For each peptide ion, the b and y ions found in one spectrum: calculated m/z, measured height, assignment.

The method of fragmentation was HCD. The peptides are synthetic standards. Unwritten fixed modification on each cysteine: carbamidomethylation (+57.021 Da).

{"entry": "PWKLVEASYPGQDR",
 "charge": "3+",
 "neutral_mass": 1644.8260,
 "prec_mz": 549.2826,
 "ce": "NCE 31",
 "mass": [1074.5619,1022.4537,911.4985,893.4112,824.4665,822.3741,774.8939,753.4294,735.3420,624.3868,572.2787,525.3184,475.2259,456.2529,418.2045,412.7369,412.2343,368.1747,286.6430,284.1393,175.1190],
 "intensity": [20,20,80,40,30,70,20,20,80,20,1000,20,170,40,20,20,40,50,490,50,70],
 "ion": ["b9","y9","b8","y8","b7","y7","y13(2+)","b6","y6","b5","y5","b4","y4","b8(2+)","y3","b7(2+)","b3","y6(2+)","y5(2+)","b2","y1"]}

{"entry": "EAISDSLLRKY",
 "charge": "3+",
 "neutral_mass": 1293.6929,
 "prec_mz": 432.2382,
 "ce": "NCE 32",
 "mass": [981.5364,894.5043,779.4774,692.4454,583.3324,579.3613,547.8138,491.2718,466.2773,447.7558,390.2423,346.7263,310.1761,290.1843,201.0870,182.0812],
 "intensity": [260,190,520,260,10,550,100,1000,210,250,430,80,80,20,70,130],
 "ion": ["y8","y7","y6","y5","y10(2+)","y4","y9(2+)","y8(2+)","y3","y7(2+)","y6(2+)","y5(2+)","y2","y4(2+)","b2","y1"]}

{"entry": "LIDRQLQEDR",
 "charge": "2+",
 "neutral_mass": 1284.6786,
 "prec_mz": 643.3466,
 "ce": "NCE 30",
 "mass": [1111.5742,996.5472,867.5047,788.3897,739.4461,660.3311,586.8046,547.2471,530.2625,498.3035,472.7491,419.1885,342.2024,290.1459,227.1754,175.1190],
 "intensity": [870,480,150,170,110,140,30,110,60,120,1000,50,20,660,110,860],
 "ion": ["b9","b8","b7","y6","b6","y5","y9(2+)","y4","y8(2+)","b4","y7(2+)","y3","b3","y2","b2","y1"]}

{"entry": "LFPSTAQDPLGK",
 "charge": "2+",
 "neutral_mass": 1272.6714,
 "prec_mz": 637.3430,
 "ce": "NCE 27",
 "mass": [1013.5262,916.4734,829.4414,728.3937,657.3566,580.8010,529.2980,507.2667,414.2711,261.1598,204.1343],
 "intensity": [190,60,50,30,20,40,20,1000,120,80,20],
 "ion": ["y10","y9","y8","y7","y6","y11(2+)","y5","y10(2+)","y4","b2","y2"]}

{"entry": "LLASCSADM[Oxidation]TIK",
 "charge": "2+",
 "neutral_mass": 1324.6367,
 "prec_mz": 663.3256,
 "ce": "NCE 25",
 "mass": [1099.4758,1028.4387,941.4067,781.3760,694.3440,623.3069,606.7836,550.2416,514.7230,508.2799,471.2070,385.2445,361.2445,298.2125,227.1754,147.1128],
 "intensity": [1000,539,385,423,154,115,231,385,115,38,154,77,38,231,808,77],
 "ion": ["y10","y9","y8","y7","y6","y5","y11(2+)","y10(2+)","y9(2+)","y4","y8(2+)","b4","y3","b3","b2","y1"]}

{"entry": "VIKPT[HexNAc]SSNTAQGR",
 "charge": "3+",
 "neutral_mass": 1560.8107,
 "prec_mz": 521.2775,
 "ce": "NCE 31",
 "mass": [820.3907,733.3588,675.3364,646.3267,532.2838,438.3075,431.2361,360.1990,341.2547,232.1404,213.1598,175.1190],
 "intensity": [640,460,210,310,340,70,450,380,280,90,1000,60],
 "ion": ["y8","y7","y11(2+)","y6","y5","b4","y4","y3","b3","y2","b2","y1"]}